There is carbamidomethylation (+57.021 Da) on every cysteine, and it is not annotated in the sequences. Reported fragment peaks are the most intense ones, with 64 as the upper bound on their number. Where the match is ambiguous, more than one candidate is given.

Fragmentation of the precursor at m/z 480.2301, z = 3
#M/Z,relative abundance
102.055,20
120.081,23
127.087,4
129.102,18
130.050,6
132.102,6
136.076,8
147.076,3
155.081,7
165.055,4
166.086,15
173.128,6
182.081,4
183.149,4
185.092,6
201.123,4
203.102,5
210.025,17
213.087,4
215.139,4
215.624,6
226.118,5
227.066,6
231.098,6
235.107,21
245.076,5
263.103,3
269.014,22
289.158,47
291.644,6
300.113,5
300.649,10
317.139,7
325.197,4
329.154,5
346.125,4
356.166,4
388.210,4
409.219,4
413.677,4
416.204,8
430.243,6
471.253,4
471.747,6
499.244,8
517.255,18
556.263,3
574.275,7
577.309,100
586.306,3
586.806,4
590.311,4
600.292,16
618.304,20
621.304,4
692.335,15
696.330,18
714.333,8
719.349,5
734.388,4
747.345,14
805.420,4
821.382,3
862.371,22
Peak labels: 166.086: y(1); 409.219: y(3); 577.309: y(5); 289.158: y(5)^2; 692.335: y(6); 821.382: y(7); 317.139: b(2); 416.204: b(3); 517.255: b(4); 618.304: b(5); 747.345: b(6); 862.371: b(7); 235.107: y(2)-H2O; 300.113: b(2)-NH3; 499.244: b(4)-H2O; 600.292: b(5)-H2O; 300.649: b(5)-H2O^2; 388.210: a(3); 590.311: a(5); 719.349: a(6); 173.128: internal VT-CO; 185.092: internal DP-CO; 201.123: internal VT; 203.102: internal TT; 213.087: internal DP; 227.066: internal ED-H2O; 231.098: internal TE; 245.076: internal ED; 325.197: internal PAR; 346.125: internal TED; 102.055: imm. E; 120.081: imm. F
Call: CRVTTEDPARSF
Posterior probability: 99%
Modifications: only the fixed ones; Molecular formula: C59H95N19O21S; Calculated monoisotopic mass: 1437.6671 Da; Precursor error: +1.0 ppm; Explained intensity: 68%; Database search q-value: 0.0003; Protein match: Pyruvate carboxylase, mitochondrial (PC, P11498); Location: 376-387; Protein's organism: Homo sapiens; Measured neutral mass: 1437.668 Da; Specificity: one end was not made by the enzyme; Order taken from the database: C1-R2, P8-A9, R10-S11

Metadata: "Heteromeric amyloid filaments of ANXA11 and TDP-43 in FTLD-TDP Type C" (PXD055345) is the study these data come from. organism=Homo sapiens. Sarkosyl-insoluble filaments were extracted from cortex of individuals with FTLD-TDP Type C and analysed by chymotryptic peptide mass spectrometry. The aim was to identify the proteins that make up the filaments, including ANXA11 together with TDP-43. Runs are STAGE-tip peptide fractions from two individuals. Sample details: material: prefrontal cortex, sarkosyl-insoluble filament extract; clinical group: FTLD-TDP type C; extract: sarkosyl-insoluble, chymotrypsin digest; fraction: 1. Digested with chymotrypsin. Run on Q Exactive Plus, fragmented with HCD.